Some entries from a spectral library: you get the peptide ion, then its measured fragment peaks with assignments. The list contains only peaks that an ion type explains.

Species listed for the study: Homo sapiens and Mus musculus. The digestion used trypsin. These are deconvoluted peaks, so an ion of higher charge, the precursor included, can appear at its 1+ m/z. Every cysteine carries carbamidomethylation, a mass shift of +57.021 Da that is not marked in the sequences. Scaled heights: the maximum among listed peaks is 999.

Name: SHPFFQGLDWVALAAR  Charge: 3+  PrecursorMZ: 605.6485
(101.071, 95) <immonium Q>
(120.081, 186) <immonium F>
(159.091, 519) <immonium W>
(175.119, 106) <y1>
(225.094, 116) <b2>
(317.192, 132) <y3>
(430.275, 192) <y4>
(501.312, 999) <y5>
(600.381, 366) <y6>
(786.453, 139) <y7>
(801.369, 120) <b7>
(901.483, 215) <y8>
(1029.474, 423) <b9>
(1215.543, 96) <b10>
Est. probability: 99%

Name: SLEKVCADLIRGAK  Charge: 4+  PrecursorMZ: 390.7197
(129.102, 573) <y1-H2O>
(130.086, 142) <y1-NH3>
(147.112, 217) <y1>
(173.127, 956) <a2>
(201.122, 201) <b2>
(544.350, 79) <y5>
(680.375, 96) <y12++>
(843.492, 82) <y8>
(1003.526, 287) <y9>
(1102.600, 370) <y10>
(1230.689, 171) <y11>
(1341.722, 999) <y12-H2O>
(1359.729, 228) <y12>
Est. probability: 99%